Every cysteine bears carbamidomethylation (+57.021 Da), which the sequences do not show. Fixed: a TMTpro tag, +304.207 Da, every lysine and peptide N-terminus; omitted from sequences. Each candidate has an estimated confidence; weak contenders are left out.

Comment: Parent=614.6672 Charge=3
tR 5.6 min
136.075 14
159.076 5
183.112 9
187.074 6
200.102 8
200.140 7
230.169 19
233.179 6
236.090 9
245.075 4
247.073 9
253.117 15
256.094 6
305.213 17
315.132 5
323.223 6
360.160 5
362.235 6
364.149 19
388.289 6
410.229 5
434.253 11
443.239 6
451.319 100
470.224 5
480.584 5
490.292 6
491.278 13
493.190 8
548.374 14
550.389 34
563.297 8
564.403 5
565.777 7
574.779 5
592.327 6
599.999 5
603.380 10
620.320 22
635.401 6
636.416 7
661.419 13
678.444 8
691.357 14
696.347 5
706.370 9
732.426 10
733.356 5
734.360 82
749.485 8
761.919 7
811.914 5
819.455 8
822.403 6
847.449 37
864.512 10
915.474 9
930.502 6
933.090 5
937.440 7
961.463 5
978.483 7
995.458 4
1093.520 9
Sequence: GEENLMDAQVK [0.99]
Mods: only the fixed ones; Theoretical neutral mass: 1840.9850 Da; Bond coverage: 10 of 10; Protein: T-complex protein 1 subunit theta (CCT8, P50990); Position in protein: 271-281; Organism: Homo sapiens; Observed mass: 1840.980 Da
Assignments:
* 451.32 = y1
* 734.36 = b4
* 847.45 = b5
* 550.39 = y2
* 620.32 = b3
* 305.21 = tag ion
* 491.28 = b2
* 661.42 = y3-NH3
* 864.51 = y5
* 1093.52 = b7
* 247.07 = internal MD
* 706.37 = a4
* 678.44 = y3
* 200.10 = internal AQ
* 819.46 = a5
* 749.49 = y4
* 978.48 = b6
* 362.24 = b1
* 592.33 = a3
* 360.16 = internal LMD
* 961.46 = b6-NH3

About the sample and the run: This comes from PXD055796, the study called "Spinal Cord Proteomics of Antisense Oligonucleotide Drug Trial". This sample is of Homo sapiens origin. The sample: run type: fraction series; material: spinal cord tissue; extract: high-pH reversed-phase peptide fraction; fraction: 57. The protease used was trypsin. Fragmentation by HCD; spectra measured on Orbitrap Astral.